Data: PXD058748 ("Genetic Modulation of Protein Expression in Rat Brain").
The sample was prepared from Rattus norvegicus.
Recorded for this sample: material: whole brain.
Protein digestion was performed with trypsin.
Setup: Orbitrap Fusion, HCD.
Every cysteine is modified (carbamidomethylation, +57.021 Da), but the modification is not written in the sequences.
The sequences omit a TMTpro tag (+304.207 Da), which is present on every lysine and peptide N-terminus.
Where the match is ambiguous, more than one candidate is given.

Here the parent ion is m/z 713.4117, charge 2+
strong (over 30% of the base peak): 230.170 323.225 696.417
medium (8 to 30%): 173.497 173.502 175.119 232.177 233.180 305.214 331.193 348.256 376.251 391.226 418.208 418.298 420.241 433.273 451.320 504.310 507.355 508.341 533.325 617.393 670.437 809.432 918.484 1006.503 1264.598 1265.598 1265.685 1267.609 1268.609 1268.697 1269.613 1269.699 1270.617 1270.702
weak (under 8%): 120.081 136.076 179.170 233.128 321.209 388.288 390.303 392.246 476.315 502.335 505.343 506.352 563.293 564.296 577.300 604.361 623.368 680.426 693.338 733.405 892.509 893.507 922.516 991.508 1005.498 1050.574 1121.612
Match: AGALGEDGK
Certainty: 0.99
Calculated monoisotopic mass: 1424.8120 Da
Bond coverage: 7 of 8
Protein: Hephaestin (Heph, Q920H8)
Residues: 561-569
Measured neutral mass: 1424.809 Da
Residues whose order the peaks leave open: G5-E6
Matched peaks: whole tag 305.214, a1 348.256, b1 376.251, b2 433.273, y1 451.320, a3 476.315, b3 504.310, y2 508.341, b4 617.393, y3 623.368, y5 809.432, b7 918.484, y6 922.516, y8 1050.574